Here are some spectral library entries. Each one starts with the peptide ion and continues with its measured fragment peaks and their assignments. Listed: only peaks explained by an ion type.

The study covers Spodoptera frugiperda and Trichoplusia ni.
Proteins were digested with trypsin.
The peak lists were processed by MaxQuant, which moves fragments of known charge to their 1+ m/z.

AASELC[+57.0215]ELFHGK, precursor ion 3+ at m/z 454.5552
120.081;32 = immonium F
129.102;31 = y1-18
133.043;11 = immonium C(cam)
143.082;45 = b2
147.113;41 = y1
204.135;12 = y2
341.193;51 = y3
488.260;45 = y4
502.251;11 = y8(2+)
601.349;33 = y5
637.300;16 = y11-17(2+)
730.388;54 = y6
890.416;100 = y7
1003.506;39 = y8
Reliability: 0.99

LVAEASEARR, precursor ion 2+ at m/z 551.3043
175.119;3 = y1
185.165;5 = a2
213.160;3 = b2
345.188;2 = y6(2+)
402.260;1 = y3
689.367;1 = y6
801.386;1 = y7-17
872.428;5 = y8-17
889.451;8 = y8
927.491;2 = b9
988.514;2 = y9
1101.602;100 = parent
Reliability: 0.99

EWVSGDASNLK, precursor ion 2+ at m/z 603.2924
159.092;6 = immonium W
288.133;38 = a2
298.118;22 = b2-18
316.130;21 = b2
374.239;3 = y3
461.272;7 = y4
532.312;12 = y5
647.336;6 = y6
704.360;35 = y7
791.390;100 = y8
872.453;14 = y9-18
890.456;50 = y9
Reliability: 0.99

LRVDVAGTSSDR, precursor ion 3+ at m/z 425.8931
131.082;2 = int GT-28
158.093;2 = y1-17
159.077;2 = int GT
175.119;14 = y1
242.648;5 = b4(2+)
253.166;6 = b2-17
270.193;3 = b2
273.119;2 = y2-17
290.146;3 = y2
369.262;2 = b3
371.204;2 = int RVD
377.179;17 = y3
446.200;2 = y4-18
447.184;2 = y4-17
464.210;34 = y4
467.263;2 = b4-17
484.288;100 = b4
547.245;3 = y5-18
555.361;12 = a5
565.258;11 = y5
583.357;58 = b5
604.269;51 = y6-18
622.280;36 = y6
626.400;9 = a6
654.394;16 = b6
675.306;19 = y7-18
683.422;4 = a7
693.316;5 = y7
711.415;16 = b7
794.456;2 = b8-18
Reliability: 0.99

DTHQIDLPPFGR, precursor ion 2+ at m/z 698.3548
175.119;6 = y1
239.115;8 = int TH
266.125;21 = int HQ
336.130;17 = b3-18
354.141;35 = b3
367.171;5 = int THQ
379.211;5 = y3
454.206;5 = a4
464.192;5 = b4-18
476.264;13 = y4
482.200;53 = b4
494.239;6 = int HQID
556.289;19 = y5-17
573.314;100 = y5
595.282;17 = b5
686.400;92 = y6
710.312;30 = b6
801.427;76 = y7
823.401;15 = b7
914.512;95 = y8
1024.556;9 = y9-18
1025.544;21 = y9-17
1042.569;86 = y9
1179.630;42 = y10
1280.678;9 = y11
1395.700;41 = parent
Reliability: 0.99

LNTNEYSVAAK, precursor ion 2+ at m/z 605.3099
136.076;15 = immonium Y
147.113;17 = y1
200.139;15 = a2
211.108;22 = b2-17
216.099;14 = int NT
218.150;23 = y2
228.134;45 = b2
289.187;32 = y3
329.184;9 = b3
388.256;18 = y4
441.217;15 = y8(2+)
475.289;44 = y5
638.352;59 = y6
767.395;52 = y7
982.486;100 = y9
992.472;10 = b9
1078.512;37 = y10-18
1079.502;11 = y10-17
1096.525;38 = y10
Reliability: 0.99